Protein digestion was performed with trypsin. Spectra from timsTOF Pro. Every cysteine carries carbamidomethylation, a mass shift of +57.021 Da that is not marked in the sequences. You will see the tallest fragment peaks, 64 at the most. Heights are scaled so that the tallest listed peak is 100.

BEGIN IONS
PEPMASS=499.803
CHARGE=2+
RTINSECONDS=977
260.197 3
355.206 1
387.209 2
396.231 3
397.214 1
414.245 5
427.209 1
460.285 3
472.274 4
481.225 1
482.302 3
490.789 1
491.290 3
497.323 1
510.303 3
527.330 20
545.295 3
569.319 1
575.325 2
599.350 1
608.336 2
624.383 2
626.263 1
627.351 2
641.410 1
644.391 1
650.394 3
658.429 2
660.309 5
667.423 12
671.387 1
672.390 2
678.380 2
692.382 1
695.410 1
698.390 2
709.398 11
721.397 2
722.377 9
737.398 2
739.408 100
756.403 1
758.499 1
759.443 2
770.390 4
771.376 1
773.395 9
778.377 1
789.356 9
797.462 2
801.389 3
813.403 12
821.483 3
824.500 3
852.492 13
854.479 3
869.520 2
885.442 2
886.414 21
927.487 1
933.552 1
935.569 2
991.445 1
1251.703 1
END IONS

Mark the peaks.
y2 (260.197); y4 (472.274); y6 (672.390); b4 (414.245); b5 (527.330); b6 (624.383); b7 (739.408); b8 (852.492); b4-H2O (396.231); b4-NH3 (397.214); b5-NH3 (510.303); b7-H2O (721.397); b7-NH3 (722.377); a8 (824.500); precursor-NH3^2+ (491.290)

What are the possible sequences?
1. RGLSLPDIK (prob. 99%)

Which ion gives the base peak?
The annotation at m/z 739.408 is b7, which stands for the first 7 residues (RGLSLPD), charge 1+.

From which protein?
Regulator of G-protein signaling 14 (Rgs14, P97492), residues 336 to 344.